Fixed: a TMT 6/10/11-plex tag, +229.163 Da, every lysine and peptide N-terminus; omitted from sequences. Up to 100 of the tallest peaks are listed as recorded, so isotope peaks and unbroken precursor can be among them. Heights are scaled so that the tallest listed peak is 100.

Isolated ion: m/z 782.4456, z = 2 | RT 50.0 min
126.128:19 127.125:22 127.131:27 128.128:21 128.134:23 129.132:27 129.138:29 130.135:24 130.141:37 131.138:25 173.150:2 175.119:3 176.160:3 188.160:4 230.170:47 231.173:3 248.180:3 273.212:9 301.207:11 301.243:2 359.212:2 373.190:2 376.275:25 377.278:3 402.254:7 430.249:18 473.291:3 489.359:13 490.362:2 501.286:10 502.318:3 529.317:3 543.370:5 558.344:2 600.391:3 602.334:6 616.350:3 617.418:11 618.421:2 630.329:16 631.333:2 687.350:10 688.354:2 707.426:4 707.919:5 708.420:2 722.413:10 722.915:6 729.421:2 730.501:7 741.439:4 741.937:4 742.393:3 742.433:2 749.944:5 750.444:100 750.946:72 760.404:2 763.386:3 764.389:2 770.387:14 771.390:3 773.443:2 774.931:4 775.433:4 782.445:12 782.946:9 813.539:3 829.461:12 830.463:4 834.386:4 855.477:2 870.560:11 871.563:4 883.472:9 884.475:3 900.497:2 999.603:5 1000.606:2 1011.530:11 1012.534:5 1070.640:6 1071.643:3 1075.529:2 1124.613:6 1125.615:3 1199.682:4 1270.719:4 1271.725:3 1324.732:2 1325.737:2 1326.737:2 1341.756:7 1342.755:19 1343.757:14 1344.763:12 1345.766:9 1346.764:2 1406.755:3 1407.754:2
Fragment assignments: 376.28 y1 +K, 489.36 y2 +L, 617.42 y3 +Q, 730.50 y4 +I, 301.21 b1 +A, 430.25 b2 +E, 501.29 b3 +A, 630.33 b4 +E, 687.35 b5 +G, 834.39 b6 +M(ox), 1075.53 b8 +IQ, 600.39 y3-NH3, 813.54 y5-CH4SO, 870.56 y6-CH4SO, 999.60 y7-CH4SO, 1070.64 y8-CH4SO, 1199.68 y9-CH4SO, 770.39 b6-CH4SO, 883.47 b7-CH4SO, 1011.53 b8-CH4SO, 1124.61 b9-CH4SO, 273.21 a1, 402.25 a2, 473.29 a3, 602.33 a4, 750.44 p-CH4SO++, 773.44 p-H2O++, 782.45 p++, 230.17 tag ion, 126.13 tag reporter, 127.13 tag reporter, 127.13 tag reporter, 128.13 tag reporter, 128.13 tag reporter, 129.13 tag reporter, 129.14 tag reporter, 130.14 tag reporter, 130.14 tag reporter, 131.14 tag reporter, 231.17 tag ion M+1, 377.28 y1 M+1, 490.36 y2 M+1, 618.42 y3 M+1, 631.33 b4 M+1, 688.35 b5 M+1, 750.95 p-CH4SO++ M+1, 771.39 b6-CH4SO M+1, 782.95 p++ M+1, 871.56 y6-CH4SO M+1, 884.48 b7-CH4SO M+1, 1000.61 y7-CH4SO M+1, 1012.53 b8-CH4SO M+1, 1071.64 y8-CH4SO M+1, 1125.62 b9-CH4SO M+1
Proposed peptides:
- AEAEGM(ox)IQLK (prob. 99%)
Mods: oxidation on M6
Calculated mass: 1562.8744 Da
Explained intensity: 79%
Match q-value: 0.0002
Stretches of unproven order: none

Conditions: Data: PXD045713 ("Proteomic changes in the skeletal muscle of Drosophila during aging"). Sample organism: Drosophila melanogaster. Recorded for this sample: run type: fraction series; strain: w1118; material: thorax (skeletal muscle), male; mixed conditions: age 1 week and 8 weeks; fraction: 10. Proteolysis: trypsin. Instrument used: Orbitrap Fusion. Fragmentation used: HCD.